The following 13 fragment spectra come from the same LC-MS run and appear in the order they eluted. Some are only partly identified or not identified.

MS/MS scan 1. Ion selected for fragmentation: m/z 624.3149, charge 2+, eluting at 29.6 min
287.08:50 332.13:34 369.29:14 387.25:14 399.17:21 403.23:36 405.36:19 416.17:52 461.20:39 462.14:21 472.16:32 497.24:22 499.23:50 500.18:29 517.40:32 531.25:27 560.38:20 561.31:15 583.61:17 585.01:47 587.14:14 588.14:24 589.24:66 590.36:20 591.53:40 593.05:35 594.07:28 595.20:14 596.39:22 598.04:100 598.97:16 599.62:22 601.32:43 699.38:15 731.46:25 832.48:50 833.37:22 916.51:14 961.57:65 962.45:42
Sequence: (cam)-TQETLSQAGQK
Conf.: likely, 70%
Fragment assignments: 287.08 b2; 332.13 y3; 399.17 b3-NH3; 403.23 y4; 416.17 b3; 499.23 b4-H2O; 517.40 b4; 531.25 y5; 699.38 b6-H2O; 731.46 y7; 832.48 y8; 833.37 y8+i; 916.51 b8; 961.57 y9; 962.45 y9+i

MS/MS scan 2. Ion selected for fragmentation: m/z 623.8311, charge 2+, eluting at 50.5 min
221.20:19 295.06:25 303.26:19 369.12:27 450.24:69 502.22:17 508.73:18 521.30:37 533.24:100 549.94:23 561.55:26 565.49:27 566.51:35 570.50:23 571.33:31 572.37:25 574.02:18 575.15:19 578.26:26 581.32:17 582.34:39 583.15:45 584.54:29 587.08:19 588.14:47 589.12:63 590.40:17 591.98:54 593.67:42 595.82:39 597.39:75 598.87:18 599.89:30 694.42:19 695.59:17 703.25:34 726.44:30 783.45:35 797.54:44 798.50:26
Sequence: no confident match

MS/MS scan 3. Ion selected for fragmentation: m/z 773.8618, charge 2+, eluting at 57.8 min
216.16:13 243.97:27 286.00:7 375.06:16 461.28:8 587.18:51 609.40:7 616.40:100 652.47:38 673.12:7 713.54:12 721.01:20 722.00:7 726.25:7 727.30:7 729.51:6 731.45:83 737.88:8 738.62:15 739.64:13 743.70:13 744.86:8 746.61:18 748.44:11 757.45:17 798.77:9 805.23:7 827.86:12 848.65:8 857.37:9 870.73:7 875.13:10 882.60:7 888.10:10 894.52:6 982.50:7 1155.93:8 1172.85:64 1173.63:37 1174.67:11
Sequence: (cam)-DAMPSDANLNSINK
Conf.: unlikely, 30%
Runners-up: D(cam)AMPSDANLNSINK, unlikely, 5%
The fragments leave the site open.
Fragment assignments under the best match: 216.16 a2; 243.97 b2; 375.06 b3; 461.28 y4; 587.18 y11²⁺; 652.47 y12²⁺; 727.30 b7-H2O; 1172.85 y11

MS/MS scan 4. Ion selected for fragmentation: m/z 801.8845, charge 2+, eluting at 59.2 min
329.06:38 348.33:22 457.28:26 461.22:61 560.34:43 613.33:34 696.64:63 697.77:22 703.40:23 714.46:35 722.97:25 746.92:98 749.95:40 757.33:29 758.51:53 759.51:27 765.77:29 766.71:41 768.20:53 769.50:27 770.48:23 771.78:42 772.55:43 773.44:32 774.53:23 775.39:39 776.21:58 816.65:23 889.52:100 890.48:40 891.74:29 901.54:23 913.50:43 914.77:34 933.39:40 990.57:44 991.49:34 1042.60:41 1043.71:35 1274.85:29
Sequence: (carb)-DEEINQQSQLVEK
Conf.: unlikely, 15%
Runners-up: ALEEGLTPQEIC(cam)DK, unlikely, 15%
Different peptides fit this precursor.
Fragment assignments under the best match: 703.40 y6; 722.97 y12²⁺

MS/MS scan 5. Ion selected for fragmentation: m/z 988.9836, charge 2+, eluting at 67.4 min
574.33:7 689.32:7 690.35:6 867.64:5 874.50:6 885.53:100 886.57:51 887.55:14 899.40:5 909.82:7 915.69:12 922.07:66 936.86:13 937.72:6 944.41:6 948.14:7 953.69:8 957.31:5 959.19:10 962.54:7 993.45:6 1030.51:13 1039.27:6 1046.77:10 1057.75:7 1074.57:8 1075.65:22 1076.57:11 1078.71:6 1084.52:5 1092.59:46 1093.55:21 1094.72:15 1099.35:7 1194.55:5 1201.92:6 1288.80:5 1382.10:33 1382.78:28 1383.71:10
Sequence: (cam)-GLLSDSM(ox)TDVPVDTGVAAR
Conf.: unlikely, 35%
Fragment assignments: 574.33 y6; 689.32 y7; 885.53 y9; 886.57 y9+i; 993.45 b9; 1074.57 b10-H2O; 1092.59 b10; 1093.55 b10+i; 1288.80 b12

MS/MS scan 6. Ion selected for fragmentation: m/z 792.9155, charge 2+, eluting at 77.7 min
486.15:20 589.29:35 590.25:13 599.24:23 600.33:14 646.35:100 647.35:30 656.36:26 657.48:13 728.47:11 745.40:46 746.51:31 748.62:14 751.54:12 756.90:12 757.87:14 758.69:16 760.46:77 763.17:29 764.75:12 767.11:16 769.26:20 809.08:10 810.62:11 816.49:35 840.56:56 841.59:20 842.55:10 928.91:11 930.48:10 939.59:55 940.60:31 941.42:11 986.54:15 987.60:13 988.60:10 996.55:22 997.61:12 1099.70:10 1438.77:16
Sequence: (cam)-DLAEIGIAVGNNDVK
Conf.: likely, 75%
Fragment assignments: 486.15 b4; 589.29 y5; 590.25 y5+i; 599.24 b5; 646.35 y6; 647.35 y6+i; 656.36 b6; 657.48 b6+i; 728.47 y7-NH3; 745.40 y7; 816.49 y8; 840.56 b8; 841.59 b8+i; 939.59 b9; 940.60 b9+i; 986.54 y10; 996.55 b10; 997.61 b10+i; 1099.70 y11; 1438.77 b14

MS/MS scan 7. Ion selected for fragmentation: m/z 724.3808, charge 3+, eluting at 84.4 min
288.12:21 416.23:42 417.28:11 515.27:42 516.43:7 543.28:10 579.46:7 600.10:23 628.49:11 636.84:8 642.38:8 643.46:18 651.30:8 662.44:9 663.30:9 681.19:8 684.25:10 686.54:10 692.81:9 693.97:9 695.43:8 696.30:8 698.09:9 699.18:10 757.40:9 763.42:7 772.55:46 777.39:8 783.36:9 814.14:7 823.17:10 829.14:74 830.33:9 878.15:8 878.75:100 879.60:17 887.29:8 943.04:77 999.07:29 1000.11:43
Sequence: unidentified

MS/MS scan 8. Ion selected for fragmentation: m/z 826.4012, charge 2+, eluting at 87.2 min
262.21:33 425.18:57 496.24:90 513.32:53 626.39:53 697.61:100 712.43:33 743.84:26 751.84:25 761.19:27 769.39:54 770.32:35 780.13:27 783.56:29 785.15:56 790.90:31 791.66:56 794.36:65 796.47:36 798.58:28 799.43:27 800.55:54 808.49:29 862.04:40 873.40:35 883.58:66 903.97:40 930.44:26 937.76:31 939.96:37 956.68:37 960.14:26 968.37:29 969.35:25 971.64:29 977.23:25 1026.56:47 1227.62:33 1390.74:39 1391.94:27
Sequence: (carb)-LAVDALAEGGSEAYSR
Conf.: probable, 90%
Mods: carbamylation on the N-terminus
Fragment assignments: 262.21 y2; 425.18 y3; 496.24 y4; 513.32 b5; 626.39 b6; 712.43 y6; 769.39 y7; 770.32 y7+i; 798.58 a8; 808.49 b8-H2O; 883.58 b9; 1026.56 y10; 1227.62 b13; 1390.74 b14

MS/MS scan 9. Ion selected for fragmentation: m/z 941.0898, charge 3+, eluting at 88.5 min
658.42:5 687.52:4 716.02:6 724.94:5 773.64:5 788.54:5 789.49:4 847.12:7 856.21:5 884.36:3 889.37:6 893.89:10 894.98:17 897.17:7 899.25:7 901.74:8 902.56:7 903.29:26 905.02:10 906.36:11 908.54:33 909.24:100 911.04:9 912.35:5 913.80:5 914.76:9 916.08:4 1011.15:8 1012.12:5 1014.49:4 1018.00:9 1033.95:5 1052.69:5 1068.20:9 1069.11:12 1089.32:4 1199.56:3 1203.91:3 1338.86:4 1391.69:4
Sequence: RTS(ph)FDDRLEDDDFDLIEENLGVK
Conf.: likely, 70%
Runners-up: RT(ph)SFDDRLEDDDFDLIEENLGVK, unlikely, 10%
The fragments leave the site open.
Fragment assignments under the best match: 658.42 b10²⁺; 788.54 y7; 847.12 b13²⁺; 908.54 p-H3PO4³⁺; 1014.49 y9; 1068.20 y18²⁺; 1391.69 y12

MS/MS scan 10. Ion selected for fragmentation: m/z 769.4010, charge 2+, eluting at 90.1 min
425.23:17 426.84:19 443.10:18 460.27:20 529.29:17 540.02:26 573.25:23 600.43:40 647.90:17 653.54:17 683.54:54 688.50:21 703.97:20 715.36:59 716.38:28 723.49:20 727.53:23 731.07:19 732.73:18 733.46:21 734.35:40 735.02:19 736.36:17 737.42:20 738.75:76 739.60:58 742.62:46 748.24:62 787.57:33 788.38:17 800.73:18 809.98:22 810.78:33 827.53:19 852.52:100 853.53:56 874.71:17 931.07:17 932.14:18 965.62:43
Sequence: (carb)-EATDLLHDALQIR
Conf.: probable, 85%
Mods: carbamylation on the N-terminus
Fragment assignments: 426.84 y7²⁺; 460.27 b4; 529.29 y4; 540.02 y9²⁺; 573.25 b5; 600.43 y5; 647.90 y11²⁺; 683.54 y12²⁺; 715.36 y6; 716.38 y6+i; 852.52 y7; 853.53 y7+i; 965.62 y8

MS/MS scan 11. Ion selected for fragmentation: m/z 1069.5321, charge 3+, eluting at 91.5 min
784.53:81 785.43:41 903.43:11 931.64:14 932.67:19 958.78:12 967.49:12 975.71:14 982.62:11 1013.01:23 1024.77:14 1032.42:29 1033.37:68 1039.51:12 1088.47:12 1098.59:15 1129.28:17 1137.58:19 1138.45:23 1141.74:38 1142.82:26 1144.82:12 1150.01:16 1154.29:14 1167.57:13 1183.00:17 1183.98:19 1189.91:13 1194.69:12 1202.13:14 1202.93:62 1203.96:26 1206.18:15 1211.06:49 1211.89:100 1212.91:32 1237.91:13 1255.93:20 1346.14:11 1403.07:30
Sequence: ARSPQELDQGTGAALC(cam)FFNPLFPGDLGPTK at M+2
Conf.: probable, 90%
Mods: carbamidomethylation on C16
Fragment assignments: 784.53 y8; 785.43 y8+i; 931.64 y9; 975.71 b18²⁺; 1137.58 b21²⁺; 1141.74 y11; 1142.82 y11+i; 1211.06 b22²⁺; 1237.91 y12-H2O; 1255.93 y12; 1403.07 y13

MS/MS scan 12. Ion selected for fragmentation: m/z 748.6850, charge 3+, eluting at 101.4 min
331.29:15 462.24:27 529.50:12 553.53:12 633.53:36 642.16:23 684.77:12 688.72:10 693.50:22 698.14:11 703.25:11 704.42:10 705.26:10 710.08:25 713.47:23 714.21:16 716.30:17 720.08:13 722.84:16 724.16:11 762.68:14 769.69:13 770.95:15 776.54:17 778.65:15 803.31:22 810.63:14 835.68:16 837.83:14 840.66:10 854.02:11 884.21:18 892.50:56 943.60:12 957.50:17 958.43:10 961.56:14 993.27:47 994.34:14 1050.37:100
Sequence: no confident match

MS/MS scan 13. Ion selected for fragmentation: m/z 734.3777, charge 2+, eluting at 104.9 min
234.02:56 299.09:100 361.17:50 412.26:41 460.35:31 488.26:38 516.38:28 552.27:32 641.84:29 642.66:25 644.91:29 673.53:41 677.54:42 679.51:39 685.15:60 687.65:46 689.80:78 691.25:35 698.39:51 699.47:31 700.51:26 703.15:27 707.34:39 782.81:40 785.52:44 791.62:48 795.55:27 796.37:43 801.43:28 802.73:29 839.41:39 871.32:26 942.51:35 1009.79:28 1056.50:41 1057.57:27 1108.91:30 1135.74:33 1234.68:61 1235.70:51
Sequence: (carb)-AALLNFDEFAVSK
Conf.: probable, 85%
Mods: carbamylation on the N-terminus
Fragment assignments: 234.02 y2; 299.09 b3; 412.26 b4; 641.84 y11²⁺; 673.53 b6; 677.54 y12²⁺; 795.55 y7; 942.51 y8; 1056.50 y9; 1057.57 y9+i; 1135.74 b10; 1234.68 b11; 1235.70 b11+i

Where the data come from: Sample: Homo sapiens. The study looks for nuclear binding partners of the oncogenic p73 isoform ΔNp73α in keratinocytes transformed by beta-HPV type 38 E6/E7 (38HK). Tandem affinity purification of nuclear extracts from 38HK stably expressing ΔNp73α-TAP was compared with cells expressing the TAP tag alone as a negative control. Recorded for this sample: strain: 38HK (HPV38 E6/E7-transformed keratinocytes); material: nuclear protein extract; extract: tandem affinity purification (IgG then calmodulin). Cleavage enzyme: trypsin. Run on LTQ Orbitrap Elite, fragmented with CID. Expect fragment mass errors of up to 0.5 m/z.